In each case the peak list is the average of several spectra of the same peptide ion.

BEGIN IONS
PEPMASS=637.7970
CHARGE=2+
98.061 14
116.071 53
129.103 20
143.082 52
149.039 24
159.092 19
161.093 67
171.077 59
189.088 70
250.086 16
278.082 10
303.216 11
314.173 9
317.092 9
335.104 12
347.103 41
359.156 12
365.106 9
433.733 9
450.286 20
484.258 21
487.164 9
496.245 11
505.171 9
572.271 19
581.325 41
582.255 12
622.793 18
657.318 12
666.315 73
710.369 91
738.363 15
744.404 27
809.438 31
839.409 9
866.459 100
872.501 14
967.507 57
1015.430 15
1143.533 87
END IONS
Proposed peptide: STC[Oxidation]TGVEMFRK
Estimated confidence: 99%
Mods: oxidation on C3
Theoretical neutral mass: 1273.5795 Da
Backbone bonds with an ion: 8 of 10
Identified fragments: 303.216 y2 +RK | 450.286 y3 +F | 581.325 y4 +M | 710.369 y5 +E | 809.438 y6 +V | 866.459 y7 +G | 433.733 y7++ | 967.507 y8 +T | 484.258 y8++ | 189.088 b2 +ST | 129.103 y1-H2O | 171.077 b2-H2O | 161.093 a2 | 278.082 internal C[Oxidation]TG

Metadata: The sample was taken from Escherichia coli. Fragmentation mode: HCD.